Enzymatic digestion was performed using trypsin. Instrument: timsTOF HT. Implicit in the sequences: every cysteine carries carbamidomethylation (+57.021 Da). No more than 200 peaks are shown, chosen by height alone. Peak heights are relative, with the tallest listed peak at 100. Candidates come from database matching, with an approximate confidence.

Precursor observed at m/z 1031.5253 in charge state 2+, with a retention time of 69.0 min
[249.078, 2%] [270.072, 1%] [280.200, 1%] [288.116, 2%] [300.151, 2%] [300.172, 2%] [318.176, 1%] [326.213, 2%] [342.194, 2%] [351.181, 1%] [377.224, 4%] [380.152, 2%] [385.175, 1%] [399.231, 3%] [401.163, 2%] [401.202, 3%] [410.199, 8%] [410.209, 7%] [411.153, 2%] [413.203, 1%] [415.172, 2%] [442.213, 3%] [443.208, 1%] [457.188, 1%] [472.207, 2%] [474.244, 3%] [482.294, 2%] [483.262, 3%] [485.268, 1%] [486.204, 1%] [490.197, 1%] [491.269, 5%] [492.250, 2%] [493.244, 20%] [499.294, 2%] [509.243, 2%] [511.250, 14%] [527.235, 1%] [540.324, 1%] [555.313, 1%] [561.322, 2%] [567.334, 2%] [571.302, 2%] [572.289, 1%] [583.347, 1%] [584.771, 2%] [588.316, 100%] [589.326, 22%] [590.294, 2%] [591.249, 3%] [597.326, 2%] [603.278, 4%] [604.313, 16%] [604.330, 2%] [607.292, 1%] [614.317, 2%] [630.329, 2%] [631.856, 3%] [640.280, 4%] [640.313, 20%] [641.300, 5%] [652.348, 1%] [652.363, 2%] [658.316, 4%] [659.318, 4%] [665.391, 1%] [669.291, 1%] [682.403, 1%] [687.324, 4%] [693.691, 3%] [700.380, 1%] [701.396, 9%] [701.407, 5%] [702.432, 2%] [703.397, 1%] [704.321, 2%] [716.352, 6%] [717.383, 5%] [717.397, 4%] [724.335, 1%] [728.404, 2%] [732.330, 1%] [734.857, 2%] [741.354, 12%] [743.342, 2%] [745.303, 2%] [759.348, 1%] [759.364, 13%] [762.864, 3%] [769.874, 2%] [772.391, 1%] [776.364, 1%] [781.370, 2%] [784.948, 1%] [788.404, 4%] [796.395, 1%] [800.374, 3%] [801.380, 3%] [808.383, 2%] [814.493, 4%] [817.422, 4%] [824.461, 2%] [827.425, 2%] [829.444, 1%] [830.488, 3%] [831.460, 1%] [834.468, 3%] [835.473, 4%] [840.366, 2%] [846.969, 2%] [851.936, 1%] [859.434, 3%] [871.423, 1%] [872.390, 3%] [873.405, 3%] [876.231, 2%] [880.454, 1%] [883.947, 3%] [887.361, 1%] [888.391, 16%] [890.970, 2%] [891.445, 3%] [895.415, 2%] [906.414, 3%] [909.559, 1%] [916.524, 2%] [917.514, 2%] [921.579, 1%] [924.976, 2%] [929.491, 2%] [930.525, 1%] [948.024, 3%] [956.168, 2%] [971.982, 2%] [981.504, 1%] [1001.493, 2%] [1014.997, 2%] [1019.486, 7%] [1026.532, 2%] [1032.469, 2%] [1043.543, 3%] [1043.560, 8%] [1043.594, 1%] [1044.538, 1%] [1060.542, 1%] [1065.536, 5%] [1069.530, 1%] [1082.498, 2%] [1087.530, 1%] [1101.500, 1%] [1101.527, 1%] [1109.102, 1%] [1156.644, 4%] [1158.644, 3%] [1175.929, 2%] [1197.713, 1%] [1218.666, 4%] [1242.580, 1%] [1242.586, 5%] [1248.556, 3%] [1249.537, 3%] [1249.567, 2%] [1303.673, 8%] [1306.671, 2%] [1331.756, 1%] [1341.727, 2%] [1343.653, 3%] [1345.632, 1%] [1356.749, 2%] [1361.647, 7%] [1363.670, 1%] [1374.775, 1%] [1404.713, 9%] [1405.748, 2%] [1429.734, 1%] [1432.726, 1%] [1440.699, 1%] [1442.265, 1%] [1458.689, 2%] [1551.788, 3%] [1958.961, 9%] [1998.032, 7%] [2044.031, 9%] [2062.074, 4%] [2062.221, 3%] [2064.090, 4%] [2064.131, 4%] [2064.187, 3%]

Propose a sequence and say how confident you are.
  (-17.03)-QGLQTFTM(+15.99)INDLIPNMVK, confident

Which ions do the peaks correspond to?
377.224: y3, 410.199: b4, 442.213: internal-PNMV, 474.244: y4-NH3, 490.197: internal-M(+15.99)IND, 491.269: y4, 493.244: b5-H2O, 509.243: internal-FTM(+15.99)I, 511.250: b5, 571.302: y5-NH3, 588.316: y5, 630.329: a6, 640.313: b6-H2O, 641.300: b6-NH3, 652.348: y11++, 658.316: b6, 701.396: y6, 741.354: b7-H2O, 759.364: b7, 814.493: y7, 888.391: b8-H2O, 890.970: y15++, 906.414: b8, 1001.493: b9-H2O, 1019.486: b9, 1026.532: y9-NH3, 1043.560: y9, 1069.530: b10-CH4SO, 1156.644: y10, 1248.556: b11, 1249.567: b11 iso1, 1303.673: y11, 1343.653: b12-H2O, 1361.647: b12, 1404.713: y12, 1551.788: y13

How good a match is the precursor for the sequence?
Computed m/z 1031.5210, giving +4.2 ppm error.

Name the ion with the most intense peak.
It is y5 at m/z 588.316: the last 5 residues (PNMVK), charge 1+.

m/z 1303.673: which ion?
Ion: y11. m/z: 1303.673. Corresponds to the last 11 residues (MINDLIPNMVK), charge 1+.

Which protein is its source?
Peptidase S8 (D1632_14605, A0A3M7L7S0), residues 180 to 197 (shared; other genes: 1).